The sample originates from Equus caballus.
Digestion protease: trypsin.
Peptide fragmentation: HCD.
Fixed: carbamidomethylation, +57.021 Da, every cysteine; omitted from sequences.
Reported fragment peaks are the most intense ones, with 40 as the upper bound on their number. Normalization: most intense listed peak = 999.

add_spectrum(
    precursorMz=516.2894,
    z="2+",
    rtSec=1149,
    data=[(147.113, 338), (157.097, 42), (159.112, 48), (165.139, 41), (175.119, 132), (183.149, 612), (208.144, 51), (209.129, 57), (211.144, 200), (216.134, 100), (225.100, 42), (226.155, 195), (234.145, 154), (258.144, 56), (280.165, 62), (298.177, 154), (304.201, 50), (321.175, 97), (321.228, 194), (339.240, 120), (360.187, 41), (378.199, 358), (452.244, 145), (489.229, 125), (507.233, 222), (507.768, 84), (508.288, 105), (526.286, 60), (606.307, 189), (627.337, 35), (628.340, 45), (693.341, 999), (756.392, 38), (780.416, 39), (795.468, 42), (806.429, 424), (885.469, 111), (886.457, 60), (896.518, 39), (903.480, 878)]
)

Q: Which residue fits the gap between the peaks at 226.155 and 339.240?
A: Gap: 113.085 | Match: leucine or isoleucine (L/I) | Residue mass: 113.084

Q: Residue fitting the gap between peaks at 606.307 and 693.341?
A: The difference is 87.034, which corresponds to serine (S), residue mass 87.032.

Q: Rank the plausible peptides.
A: KPISVEGSSK
ID confidence: 99%

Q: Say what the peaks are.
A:
y1 147.113
y2 234.145
y3 321.175
y4 378.199
y6 606.307
y7 693.341
y8 806.429
y9 903.480
y9(2+) 452.244
b2 226.155
b3 339.240
b9 885.469
y2-18 216.134
y4-18 360.187
y5-18 489.229
y9-17 886.457
b2-18 208.144
b2-17 209.129
b3-18 321.228
internal PI-28 183.149
internal PI 211.144
internal PIS-18 280.165
internal PIS 298.177
internal PISVE 526.286

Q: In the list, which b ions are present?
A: b2, b3 and b9.

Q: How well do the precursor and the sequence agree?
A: Error -1.6 ppm vs. calculated m/z 516.2902.

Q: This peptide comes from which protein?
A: Calcyclin-binding protein (CACYBP, F6SKX4), residues 137 to 146; it is shared, with other genes numbering 1.